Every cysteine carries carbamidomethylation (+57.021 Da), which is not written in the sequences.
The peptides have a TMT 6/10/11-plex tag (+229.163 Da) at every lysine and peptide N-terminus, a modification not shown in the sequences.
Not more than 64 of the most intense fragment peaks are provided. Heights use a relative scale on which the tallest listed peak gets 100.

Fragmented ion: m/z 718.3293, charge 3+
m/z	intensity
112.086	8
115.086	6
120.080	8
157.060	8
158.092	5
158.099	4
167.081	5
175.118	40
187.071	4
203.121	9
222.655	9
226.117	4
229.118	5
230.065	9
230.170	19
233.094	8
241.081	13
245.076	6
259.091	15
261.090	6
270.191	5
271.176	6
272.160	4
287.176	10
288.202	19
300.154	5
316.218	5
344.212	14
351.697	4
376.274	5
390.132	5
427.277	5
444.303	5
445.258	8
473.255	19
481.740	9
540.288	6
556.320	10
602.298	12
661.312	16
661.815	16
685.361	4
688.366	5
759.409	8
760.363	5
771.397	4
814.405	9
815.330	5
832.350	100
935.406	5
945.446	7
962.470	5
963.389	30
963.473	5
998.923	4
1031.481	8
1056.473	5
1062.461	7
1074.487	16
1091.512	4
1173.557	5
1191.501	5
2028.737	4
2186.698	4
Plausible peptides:
  NEEDDMVEMEEERLR | 99%
Mods: only the fixed ones; Error: +2.1 ppm; Share of listed intensity explained: 80%; Cleavages seen: 12 of 14; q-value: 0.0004; Source protein: Nucleobindin-2 (NUCB2, P80303); Residues: 282-296; Organism: Homo sapiens; Stretches of unproven order: M9-E10
Peak annotations:
175.12,y1
288.20,y2
444.30,y3
222.66,y3++
287.18,y4++
351.70,y5++
962.47,y7
481.74,y7++
1091.51,y8
661.31,y10++
344.21,b1
473.26,b2
602.30,b3
832.35,b5
963.39,b6
1062.46,b7
1191.50,b8
158.09,y1-NH3
270.19,y2-H2O
271.18,y2-NH3
427.28,y3-NH3
556.32,y4-NH3
685.36,y5-NH3
814.41,y6-NH3
945.45,y7-NH3
1074.49,y8-NH3
1173.56,y9-NH3
815.33,b5-NH3
316.22,a1
445.26,a2
229.12,int(VE)
233.09,int(EM-CO)
241.08,int(EE-H2O)
245.08,int(ED)
259.09,int(EE)
261.09,int(EM)
390.13,int(EME)
112.09,immonium R-NH3
230.17,tag ion
661.82,y10++ isotope
963.47,y7 isotope

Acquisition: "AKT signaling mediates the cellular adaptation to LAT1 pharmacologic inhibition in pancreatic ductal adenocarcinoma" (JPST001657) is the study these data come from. Sampled organism(s): Homo sapiens. Sample details: strain: MIA PaCa-2; material: cells. Proteins were subjected to digestion with trypsin. Instrument of acquisition: Q Exactive.